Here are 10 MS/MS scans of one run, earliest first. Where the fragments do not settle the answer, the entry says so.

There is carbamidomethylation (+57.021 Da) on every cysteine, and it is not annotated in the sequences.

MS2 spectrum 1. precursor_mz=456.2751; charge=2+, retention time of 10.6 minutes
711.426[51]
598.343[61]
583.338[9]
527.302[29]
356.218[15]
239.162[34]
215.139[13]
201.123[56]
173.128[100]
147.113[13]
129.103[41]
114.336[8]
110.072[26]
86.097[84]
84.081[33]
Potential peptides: {"SLLASHRK": "very likely, 85%"}
Elemental formula: C39H70N14O11
Calculated mass: 910.5348 Da
Precursor error: +0.9 ppm
Share of listed intensity explained: 89%
Cleavages seen: 4 of 7
Source protein: Ribosomal protein L3 (DPMN_024036, A0A9D4LP06)
Organism: Dreissena polymorpha
Peak identities:
84.081 → imm(K-NH3)
86.097 → imm(L/I)
110.072 → imm(H)
129.103 → y1-H2O
147.113 → y1
173.128 → a2
201.123 → b2
356.218 → y6^2
527.302 → y4
598.343 → y5
711.426 → y6

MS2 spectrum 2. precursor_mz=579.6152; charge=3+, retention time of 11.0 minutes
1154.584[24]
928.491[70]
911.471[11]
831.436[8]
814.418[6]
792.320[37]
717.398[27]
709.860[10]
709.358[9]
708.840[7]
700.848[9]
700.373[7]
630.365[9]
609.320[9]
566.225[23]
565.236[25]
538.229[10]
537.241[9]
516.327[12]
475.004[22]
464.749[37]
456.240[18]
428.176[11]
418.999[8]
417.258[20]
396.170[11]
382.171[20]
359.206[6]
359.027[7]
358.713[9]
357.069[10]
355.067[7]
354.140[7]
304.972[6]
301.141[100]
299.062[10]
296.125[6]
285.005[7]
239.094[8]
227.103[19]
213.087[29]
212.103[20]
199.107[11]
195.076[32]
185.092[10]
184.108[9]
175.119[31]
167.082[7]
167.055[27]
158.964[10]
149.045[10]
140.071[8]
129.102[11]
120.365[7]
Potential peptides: no confident match

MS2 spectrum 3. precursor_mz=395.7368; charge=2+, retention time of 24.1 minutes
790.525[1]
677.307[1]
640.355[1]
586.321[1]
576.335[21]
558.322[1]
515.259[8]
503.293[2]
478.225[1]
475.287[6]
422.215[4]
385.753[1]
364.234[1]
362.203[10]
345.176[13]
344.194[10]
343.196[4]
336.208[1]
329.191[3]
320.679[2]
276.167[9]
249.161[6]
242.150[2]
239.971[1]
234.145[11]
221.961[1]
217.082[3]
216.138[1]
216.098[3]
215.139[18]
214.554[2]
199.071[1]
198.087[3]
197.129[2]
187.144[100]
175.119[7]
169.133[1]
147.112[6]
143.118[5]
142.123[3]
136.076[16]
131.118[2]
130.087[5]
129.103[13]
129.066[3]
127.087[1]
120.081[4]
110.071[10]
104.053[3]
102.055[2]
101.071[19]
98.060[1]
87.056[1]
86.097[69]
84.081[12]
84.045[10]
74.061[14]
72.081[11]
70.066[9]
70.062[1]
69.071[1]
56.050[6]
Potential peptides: {"TLTIQSK": "very likely, 90%"}
Elemental formula: C34H63N9O12
Calculated mass: 789.4596 Da
Precursor error: -0.7 ppm
Share of listed intensity explained: 72%
Cleavages seen: 5 of 6
Source protein: Pur-alpha (DPMN_006504, A0A9D4MUA2)
Organism: Dreissena polymorpha
Peak identities:
74.061 → a1
84.045 → imm(Q-NH3)
84.081 → imm(K-NH3)
86.097 → imm(L/I)
101.071 → imm(Q)
129.103 → y1-H2O
130.087 → y1-NH3
147.112 → y1
187.144 → a2
197.129 → b2-H2O
198.087 → internal-QS-H2O
215.139 → b2
216.098 → internal-QS
234.145 → y2
242.150 → internal-IQ
336.208 → y6-H2O^2
343.196 → internal-TIQ
344.194 → y3-H2O
345.176 → y3-NH3
362.203 → y3
475.287 → y4
558.322 → y5-H2O
576.335 → y5

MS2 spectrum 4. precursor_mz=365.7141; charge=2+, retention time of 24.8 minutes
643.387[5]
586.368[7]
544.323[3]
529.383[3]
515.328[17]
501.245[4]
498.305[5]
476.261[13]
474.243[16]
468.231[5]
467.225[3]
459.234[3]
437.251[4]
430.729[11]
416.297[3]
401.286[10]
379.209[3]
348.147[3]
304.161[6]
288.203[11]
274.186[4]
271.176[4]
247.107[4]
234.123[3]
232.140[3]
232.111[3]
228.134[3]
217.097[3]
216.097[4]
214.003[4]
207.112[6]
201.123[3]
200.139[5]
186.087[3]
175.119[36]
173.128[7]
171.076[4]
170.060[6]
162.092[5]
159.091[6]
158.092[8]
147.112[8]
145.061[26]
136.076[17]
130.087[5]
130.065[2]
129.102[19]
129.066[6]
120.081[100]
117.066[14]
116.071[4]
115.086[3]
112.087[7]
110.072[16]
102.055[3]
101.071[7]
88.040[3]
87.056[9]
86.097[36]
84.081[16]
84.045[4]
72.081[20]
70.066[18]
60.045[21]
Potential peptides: {"SGANLIR": "very likely, 95%"}
Elemental formula: C30H55N11O10
Calculated mass: 729.4133 Da
Precursor error: +0.4 ppm
Share of listed intensity explained: 35%
Cleavages seen: 6 of 6
Source protein: Prenylcysteine lyase domain-containing protein (DPMN_011423, A0A9D4N3L3)
Organism: Dreissena polymorpha
Peak identities:
60.045 → a1
86.097 → imm(L/I)
87.056 → imm(N)
112.087 → imm(R-NH3)
117.066 → a2
145.061 → b2
158.092 → y1-NH3
175.119 → y1
216.097 → b3
271.176 → y2-NH3
288.203 → y2
401.286 → y3
498.305 → y4-NH3
515.328 → y4
586.368 → y5
643.387 → y6

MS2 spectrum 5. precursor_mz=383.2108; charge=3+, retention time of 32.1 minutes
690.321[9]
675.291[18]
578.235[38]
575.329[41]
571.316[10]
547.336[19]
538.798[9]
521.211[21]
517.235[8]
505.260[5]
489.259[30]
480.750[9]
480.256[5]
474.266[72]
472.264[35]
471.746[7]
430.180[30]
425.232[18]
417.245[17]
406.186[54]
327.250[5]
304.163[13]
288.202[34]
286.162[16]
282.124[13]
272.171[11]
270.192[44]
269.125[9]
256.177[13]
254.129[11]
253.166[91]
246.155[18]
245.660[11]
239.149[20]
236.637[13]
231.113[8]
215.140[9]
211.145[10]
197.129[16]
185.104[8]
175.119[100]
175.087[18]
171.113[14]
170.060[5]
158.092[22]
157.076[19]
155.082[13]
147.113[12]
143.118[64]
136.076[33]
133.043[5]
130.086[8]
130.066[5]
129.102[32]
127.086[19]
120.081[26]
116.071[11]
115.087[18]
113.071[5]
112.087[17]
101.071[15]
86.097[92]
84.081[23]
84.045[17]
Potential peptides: {"AVQFREEIR": "very likely, 85%"}
Elemental formula: C50H82N16O15
Calculated mass: 1146.6146 Da
Precursor error: -3.5 ppm
Share of listed intensity explained: 37%
Cleavages seen: 6 of 8
Source protein: Hydroxylamine reductase (DPMN_015673, A0A9D4S3U6)
Organism: Dreissena polymorpha
Peak identities:
84.045 → imm(E-H2O)
86.097 → imm(L/I)
101.071 → imm(Q)
112.087 → imm(R-NH3)
120.081 → imm(F)
143.118 → a2
158.092 → y1-NH3
171.113 → b2
175.119 → y1
270.192 → y2-H2O
288.202 → y2
417.245 → y3
425.232 → y6^2
480.256 → y7-H2O^2
480.750 → y7-NH3^2
489.259 → y7^2
538.798 → y8^2

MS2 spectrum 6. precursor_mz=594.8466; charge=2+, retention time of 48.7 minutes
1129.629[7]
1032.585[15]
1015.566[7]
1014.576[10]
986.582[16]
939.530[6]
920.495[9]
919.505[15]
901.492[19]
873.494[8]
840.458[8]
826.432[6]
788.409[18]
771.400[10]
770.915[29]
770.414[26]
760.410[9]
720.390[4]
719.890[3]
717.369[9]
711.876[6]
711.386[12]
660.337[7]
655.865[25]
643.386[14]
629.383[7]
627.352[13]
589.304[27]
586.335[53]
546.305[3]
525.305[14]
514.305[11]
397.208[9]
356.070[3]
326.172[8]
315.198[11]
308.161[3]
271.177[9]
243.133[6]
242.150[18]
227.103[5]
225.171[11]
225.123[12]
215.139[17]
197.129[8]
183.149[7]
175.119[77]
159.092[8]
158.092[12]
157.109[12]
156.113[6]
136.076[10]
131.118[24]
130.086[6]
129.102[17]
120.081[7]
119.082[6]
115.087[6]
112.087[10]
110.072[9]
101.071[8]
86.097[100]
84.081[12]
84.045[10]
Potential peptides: none found

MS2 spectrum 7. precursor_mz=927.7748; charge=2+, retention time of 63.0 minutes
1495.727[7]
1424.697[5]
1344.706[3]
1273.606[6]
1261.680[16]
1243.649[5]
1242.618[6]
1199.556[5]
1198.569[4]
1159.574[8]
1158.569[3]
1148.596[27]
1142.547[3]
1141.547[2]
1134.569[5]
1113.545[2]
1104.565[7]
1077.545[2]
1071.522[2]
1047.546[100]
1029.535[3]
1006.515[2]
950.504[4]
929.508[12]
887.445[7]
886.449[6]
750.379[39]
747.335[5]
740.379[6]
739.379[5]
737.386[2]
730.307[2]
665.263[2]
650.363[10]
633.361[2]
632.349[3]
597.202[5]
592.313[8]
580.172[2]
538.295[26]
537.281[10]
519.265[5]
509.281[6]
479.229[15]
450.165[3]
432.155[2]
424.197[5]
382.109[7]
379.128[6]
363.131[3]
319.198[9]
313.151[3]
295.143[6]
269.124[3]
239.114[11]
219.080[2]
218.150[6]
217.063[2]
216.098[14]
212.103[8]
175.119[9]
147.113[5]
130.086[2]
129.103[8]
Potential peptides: none found
Part of the spectrum fits: HTGAGILSM[Oxidation]ANAGPNTNGSQFFLCTAK (3+, m/z 927.77): y1 147.113, y2 218.150, b2 239.114, y3 319.198, b5 424.197, y4 479.229, b6 537.281, y5 592.313, b7 650.363, y6 739.379, y7 886.449

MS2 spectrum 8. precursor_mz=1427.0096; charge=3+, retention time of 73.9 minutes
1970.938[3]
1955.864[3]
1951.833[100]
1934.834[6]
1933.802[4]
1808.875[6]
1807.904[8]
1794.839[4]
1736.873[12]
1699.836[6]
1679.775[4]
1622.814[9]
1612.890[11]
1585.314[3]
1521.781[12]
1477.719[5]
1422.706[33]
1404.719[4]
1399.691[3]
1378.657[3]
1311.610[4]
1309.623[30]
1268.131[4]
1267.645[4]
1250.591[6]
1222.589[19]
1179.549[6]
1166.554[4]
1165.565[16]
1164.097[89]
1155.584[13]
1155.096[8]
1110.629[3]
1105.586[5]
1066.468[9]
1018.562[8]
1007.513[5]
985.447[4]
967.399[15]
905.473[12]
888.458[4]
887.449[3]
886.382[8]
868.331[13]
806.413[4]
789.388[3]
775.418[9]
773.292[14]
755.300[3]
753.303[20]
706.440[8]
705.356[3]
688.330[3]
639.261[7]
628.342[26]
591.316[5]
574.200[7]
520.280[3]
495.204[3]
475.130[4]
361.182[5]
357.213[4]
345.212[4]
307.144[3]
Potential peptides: unassigned

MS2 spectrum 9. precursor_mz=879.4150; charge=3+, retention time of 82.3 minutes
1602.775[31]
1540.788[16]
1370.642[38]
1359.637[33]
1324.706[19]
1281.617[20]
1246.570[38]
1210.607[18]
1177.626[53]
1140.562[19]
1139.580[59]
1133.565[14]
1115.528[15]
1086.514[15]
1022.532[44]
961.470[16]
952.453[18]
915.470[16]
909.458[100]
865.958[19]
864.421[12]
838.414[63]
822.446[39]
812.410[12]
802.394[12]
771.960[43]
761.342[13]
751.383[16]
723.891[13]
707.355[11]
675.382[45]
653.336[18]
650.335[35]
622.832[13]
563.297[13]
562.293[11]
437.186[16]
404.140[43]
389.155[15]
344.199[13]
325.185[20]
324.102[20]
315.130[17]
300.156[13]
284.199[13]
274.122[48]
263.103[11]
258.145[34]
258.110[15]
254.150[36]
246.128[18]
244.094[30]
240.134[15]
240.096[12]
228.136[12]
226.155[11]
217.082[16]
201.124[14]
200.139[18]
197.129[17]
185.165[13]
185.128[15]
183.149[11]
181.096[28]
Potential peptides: no confident match
Part of the spectrum fits: LCYVALDFDQEMQIASTSSSLEK (3+, m/z 879.08): b2 274.122, b3 437.186, y6 650.335, y7 751.383, y8 838.414, y9 909.458, y10 1022.532

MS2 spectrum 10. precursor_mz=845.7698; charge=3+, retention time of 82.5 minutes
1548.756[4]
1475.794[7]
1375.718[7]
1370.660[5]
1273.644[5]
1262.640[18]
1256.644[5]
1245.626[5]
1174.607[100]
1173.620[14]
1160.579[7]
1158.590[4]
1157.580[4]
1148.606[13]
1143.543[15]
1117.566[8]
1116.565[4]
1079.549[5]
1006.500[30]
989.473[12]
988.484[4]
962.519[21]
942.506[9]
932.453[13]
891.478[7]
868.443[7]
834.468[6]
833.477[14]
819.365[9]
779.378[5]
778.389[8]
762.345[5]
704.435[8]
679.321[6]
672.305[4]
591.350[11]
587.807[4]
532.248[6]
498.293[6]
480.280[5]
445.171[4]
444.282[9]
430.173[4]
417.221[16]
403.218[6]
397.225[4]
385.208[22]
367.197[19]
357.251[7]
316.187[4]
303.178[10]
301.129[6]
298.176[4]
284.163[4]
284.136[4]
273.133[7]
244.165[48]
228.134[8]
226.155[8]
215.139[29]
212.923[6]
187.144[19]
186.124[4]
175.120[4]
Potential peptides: {"YNHPPVAFKAHLTSSSNPGLNQR": "toss-up, 60%"}
Peak identities:
175.120 → y1
303.178 → y2
417.221 → y3
762.345 → b7-NH3
779.378 → b7
868.443 → y8-NH3
1143.543 → y11-NH3
1160.579 → y11
1245.626 → b11-NH3
1256.644 → y12-NH3
1262.640 → b11
1273.644 → y12
1375.718 → b12

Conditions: The sample under study is from Dreissena polymorpha. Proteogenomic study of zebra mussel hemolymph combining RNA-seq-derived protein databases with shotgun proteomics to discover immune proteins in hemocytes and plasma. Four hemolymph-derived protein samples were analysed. The peptides come from proteins digested with trypsin. The instrument was Q Exactive.